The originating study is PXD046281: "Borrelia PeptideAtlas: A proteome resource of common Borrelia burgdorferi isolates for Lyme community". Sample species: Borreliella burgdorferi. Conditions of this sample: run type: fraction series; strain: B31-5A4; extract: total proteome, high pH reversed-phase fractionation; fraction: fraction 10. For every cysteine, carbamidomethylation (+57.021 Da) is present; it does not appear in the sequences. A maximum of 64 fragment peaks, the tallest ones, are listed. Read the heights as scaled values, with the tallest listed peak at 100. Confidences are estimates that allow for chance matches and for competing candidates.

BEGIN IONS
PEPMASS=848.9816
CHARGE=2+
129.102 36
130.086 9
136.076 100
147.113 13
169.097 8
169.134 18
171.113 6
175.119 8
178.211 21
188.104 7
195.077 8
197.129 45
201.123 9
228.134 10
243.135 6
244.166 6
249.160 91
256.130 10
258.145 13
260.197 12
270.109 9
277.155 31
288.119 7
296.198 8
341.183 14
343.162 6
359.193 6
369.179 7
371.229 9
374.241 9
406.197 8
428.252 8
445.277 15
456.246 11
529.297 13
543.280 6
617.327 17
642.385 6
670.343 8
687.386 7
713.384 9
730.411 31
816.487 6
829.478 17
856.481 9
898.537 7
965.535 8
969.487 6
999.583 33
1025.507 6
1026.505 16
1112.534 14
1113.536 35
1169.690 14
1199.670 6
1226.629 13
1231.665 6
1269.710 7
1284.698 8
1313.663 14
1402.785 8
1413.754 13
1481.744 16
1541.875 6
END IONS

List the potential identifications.
(+42.01)-LKEDGLGLVLNENLK [0.99]

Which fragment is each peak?
- 129.102: y1-18
- 999.583: y9
- 730.411: y6
- 829.478: y7
- 617.327: y5
- 1169.690: y11
- 147.113: y1
- 1413.754: y13
- 260.197: y2
- 456.246: int(VLNE)
- 228.134: int(GLG)
- 374.241: y3
- 713.384: y6-17
- 130.086: y1-17
- 343.162: int(DGLG)